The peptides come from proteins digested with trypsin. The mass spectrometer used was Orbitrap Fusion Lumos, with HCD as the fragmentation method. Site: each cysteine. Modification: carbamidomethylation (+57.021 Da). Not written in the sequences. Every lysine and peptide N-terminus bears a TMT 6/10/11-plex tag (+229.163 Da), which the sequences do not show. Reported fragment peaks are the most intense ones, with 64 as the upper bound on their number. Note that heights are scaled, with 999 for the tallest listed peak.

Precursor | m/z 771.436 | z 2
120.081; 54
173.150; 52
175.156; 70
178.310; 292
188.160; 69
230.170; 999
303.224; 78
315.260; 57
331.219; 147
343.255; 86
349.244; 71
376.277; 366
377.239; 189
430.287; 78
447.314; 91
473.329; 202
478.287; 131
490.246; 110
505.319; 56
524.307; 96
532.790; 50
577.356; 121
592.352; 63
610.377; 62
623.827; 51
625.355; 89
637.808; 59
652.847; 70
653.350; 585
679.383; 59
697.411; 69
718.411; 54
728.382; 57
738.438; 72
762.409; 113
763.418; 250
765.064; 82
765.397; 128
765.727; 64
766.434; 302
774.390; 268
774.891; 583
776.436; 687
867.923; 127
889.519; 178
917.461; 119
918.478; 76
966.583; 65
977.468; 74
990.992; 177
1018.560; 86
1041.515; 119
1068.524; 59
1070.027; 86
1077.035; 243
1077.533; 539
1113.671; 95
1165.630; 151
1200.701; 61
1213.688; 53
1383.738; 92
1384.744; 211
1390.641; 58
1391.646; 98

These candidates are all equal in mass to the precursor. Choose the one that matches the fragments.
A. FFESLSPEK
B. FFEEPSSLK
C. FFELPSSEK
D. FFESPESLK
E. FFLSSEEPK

C; FFELPSSEK.

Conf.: almost certain, 99%
Fragment annotation: tag ion = 230.170 | y5 = 776.436 | b3 = 653.350 | y1 = 376.277 | b4 = 766.434 | b1 = 377.239 | y6 = 889.519 | y8 = 1165.630 | b2 = 524.307 | a3 = 625.355 | y7 = 1018.560 | a4 = 738.438 | a1 = 349.244 | y3 = 592.352 | y4 = 679.383 | y2 = 505.319 | immonium F = 120.081